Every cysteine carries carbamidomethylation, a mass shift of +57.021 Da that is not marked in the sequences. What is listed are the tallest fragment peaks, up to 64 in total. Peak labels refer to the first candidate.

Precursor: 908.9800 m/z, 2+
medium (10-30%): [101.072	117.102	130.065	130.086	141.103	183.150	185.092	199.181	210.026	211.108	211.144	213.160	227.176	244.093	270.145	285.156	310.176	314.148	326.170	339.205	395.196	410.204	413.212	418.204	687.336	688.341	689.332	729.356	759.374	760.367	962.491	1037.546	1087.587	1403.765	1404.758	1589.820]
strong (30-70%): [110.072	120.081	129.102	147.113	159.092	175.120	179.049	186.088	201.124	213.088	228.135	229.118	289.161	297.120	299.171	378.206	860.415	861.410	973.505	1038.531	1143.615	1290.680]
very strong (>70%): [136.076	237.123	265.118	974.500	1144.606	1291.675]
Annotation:
  175.120 y1 +R
  289.161 y3 +GG
  418.204 y4 +E
  689.332 y7 +AAQ[Deamidated]
  760.367 y8 +A
  861.410 y9 +T
  974.500 y10 +L
  1087.587 y11 +I
  1144.606 y12 +G
  1291.675 y13 +F
  1404.758 y14 +L
  1589.820 y16 +GQ
  228.135 b2 +VQ
  285.156 b3 +G
  413.212 b4 +Q
  211.108 b2-NH3
  395.196 b4-H2O
  244.093 int EGG
  299.171 int GQL
  314.148 int QGQ
  101.072 imm. Q
  120.081 imm. F
What it could be:
1. VQGQLFGILTAAAQ[Deamidated]EGGR | 50%
2. VQGQ[Deamidated]LFGILTAAAQEGGR | 40%
3. VQGQLFGILTAAAQEGGR with an M+1 precursor | 5%

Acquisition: In terms of species, the sample is from Homo sapiens. Proteolysis was carried out with trypsin. MS2 fragmentation method: HCD.